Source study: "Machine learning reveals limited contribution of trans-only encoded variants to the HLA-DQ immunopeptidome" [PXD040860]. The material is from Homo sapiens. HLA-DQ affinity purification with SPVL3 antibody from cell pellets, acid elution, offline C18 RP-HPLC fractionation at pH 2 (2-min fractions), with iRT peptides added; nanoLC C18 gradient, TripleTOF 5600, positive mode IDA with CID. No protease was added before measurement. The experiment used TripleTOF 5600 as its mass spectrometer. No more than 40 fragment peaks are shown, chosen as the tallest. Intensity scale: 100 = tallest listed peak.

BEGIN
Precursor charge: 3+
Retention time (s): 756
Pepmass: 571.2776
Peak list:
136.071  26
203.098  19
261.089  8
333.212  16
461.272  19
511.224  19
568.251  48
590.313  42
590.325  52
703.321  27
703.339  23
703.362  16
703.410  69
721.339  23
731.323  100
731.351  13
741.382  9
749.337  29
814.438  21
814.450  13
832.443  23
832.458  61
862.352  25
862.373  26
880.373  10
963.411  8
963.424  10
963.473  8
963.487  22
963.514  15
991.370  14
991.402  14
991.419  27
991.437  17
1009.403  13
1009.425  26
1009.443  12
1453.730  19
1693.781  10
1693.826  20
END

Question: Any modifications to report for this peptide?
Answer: No reportable modification.

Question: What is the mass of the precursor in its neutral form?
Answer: 1710.811 Da; that is (m/z − 1.00728) times 3.

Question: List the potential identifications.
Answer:
#1 EENRGYMEIEQSVK | 0.99

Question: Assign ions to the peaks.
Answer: y3 333.21, y4 461.27, y5 590.31, y6 703.41, y7 832.44, y8 963.49, y12 1453.73, b6 749.34, b7 880.37, b8 1009.40, y7-18 814.44, b4-18 511.22, b5-18 568.25, b6-18 731.32, b7-18 862.35, b8-18 991.40, a6 721.34, ME internal 261.09